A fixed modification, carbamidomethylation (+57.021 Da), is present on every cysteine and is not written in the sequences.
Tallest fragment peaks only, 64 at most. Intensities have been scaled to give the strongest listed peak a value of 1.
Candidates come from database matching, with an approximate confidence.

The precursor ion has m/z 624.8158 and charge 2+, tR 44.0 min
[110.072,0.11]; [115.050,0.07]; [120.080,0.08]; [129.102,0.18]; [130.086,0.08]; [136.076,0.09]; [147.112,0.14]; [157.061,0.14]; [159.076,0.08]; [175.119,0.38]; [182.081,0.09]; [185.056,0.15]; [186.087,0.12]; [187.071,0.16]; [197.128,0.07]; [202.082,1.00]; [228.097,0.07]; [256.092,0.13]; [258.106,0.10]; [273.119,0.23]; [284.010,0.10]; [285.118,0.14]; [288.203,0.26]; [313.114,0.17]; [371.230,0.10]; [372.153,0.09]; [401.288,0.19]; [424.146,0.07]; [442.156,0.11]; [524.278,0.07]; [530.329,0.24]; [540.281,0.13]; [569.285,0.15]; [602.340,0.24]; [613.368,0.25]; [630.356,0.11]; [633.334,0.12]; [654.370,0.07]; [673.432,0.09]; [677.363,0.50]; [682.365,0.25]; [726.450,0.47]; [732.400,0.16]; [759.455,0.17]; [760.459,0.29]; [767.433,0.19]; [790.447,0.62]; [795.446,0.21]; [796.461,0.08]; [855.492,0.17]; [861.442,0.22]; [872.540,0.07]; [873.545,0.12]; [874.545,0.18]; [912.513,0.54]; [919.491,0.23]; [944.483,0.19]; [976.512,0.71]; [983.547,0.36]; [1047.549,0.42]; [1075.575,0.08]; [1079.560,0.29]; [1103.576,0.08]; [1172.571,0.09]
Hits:
1. SNAGELM(+15.99)ELIR [confident, 99%]
Formula: C51H89N15O19S | Theoretical neutral mass: 1247.6180 Da | Protein's organism: Homo sapiens
Assignments: 159.076 (internal GE-CO), 175.119 (y1), 185.056 (b2-NH3), 186.087 (internal NA), 187.071 (internal GE), 202.082 (b2), 256.092 (b3-NH3), 258.106 (internal AGE), 273.119 (b3), 288.203 (y2), 313.114 (b4-NH3), 372.153 (internal NAGE), 401.288 (y3), 442.156 (b5-NH3), 524.278 (y9++), 530.329 (y4), 613.368 (y5-CH4SO), 677.363 (y5), 726.450 (y6-CH4SO), 790.447 (y6), 855.492 (y7-CH4SO), 912.513 (y8-CH4SO), 919.491 (y7), 976.512 (y8), 983.547 (y9-CH4SO), 1047.549 (y9)

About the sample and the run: Species: Homo sapiens. Ion dissociation was performed by HCD.